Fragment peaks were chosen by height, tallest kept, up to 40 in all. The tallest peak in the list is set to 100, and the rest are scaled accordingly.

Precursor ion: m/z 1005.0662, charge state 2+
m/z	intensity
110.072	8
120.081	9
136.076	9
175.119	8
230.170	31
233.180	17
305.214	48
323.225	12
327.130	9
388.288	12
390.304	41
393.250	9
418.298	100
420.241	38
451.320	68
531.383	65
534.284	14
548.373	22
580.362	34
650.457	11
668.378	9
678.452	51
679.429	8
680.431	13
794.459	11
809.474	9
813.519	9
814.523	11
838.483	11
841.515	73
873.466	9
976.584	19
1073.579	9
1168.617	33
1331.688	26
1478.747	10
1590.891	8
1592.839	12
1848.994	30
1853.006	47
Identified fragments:
* 451.320 = y1+
* 580.362 = y2+
* 679.429 = y3+
* 794.459 = y4+
* 1168.617 = y7+
* 1331.688 = y8+
* 1478.747 = y9+
* 418.298 = b1+
* 531.383 = b2+
* 678.452 = b3+
* 841.515 = b4+
* 390.304 = a1+
* 650.457 = a3+
* 813.519 = a4+
* 327.130 = PND internal
* 120.081 = Imm-F
* 136.076 = Imm-Y
* 305.214 = intact tag
Peptide call: (tmtpro)-ILFYYPNDVEK(tmtpro) [99%]
Mods: a TMTpro tag on the N-terminus and a TMTpro tag on K11
Calculated monoisotopic mass: 2008.1167 Da
Intensity explained: 63%
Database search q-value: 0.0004
Precursor neutral mass: 2008.118 Da

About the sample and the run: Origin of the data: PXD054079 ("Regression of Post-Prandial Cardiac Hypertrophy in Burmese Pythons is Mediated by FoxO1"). The specimen is from Python bivittatus. Experimental condition: material: heart ventricle tissue; mixed: pooled feeding timepoints (TMT multiplex). For digestion, trypsin was used. Tandem mass spectra were obtained on Q Exactive HF-X. The peak lists were processed by MaxQuant, which moves fragments of known charge to their 1+ m/z.